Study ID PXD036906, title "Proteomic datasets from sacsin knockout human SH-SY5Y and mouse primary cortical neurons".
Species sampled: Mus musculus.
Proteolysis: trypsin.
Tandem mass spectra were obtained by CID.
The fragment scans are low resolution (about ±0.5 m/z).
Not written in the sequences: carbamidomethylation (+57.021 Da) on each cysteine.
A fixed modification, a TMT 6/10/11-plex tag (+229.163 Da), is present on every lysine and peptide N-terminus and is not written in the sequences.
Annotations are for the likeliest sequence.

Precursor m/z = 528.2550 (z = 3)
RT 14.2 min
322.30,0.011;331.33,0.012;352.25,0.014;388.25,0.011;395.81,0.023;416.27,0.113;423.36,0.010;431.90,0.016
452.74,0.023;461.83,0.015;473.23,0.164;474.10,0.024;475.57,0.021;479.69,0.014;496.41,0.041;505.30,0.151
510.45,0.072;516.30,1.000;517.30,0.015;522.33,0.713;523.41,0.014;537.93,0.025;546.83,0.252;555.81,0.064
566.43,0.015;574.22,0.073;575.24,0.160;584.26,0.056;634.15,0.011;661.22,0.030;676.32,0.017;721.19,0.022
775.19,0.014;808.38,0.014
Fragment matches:
416.27  y4
473.23  y5
574.22  y6
661.22  y7
721.19  b5
555.81  b9++
584.26  b10++
452.74  b7-H2O++
546.83  b9-H2O++
575.24  b10-H2O++
505.30  b8++ or a3
522.33  parent-H2O+++
474.10  y5 13C
What it could be:
1. TDSTSSNSTGPSGR	high, 99%
Modifications: only the fixed ones
Calculated monoisotopic mass: 1581.7433 Da
Explained intensity: 57%
Backbone bonds with an ion: 5 of 13
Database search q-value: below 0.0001
Observed mass: 1581.743 Da
Residues whose order the peaks leave open: T1-S5, S6-N7, P11-R14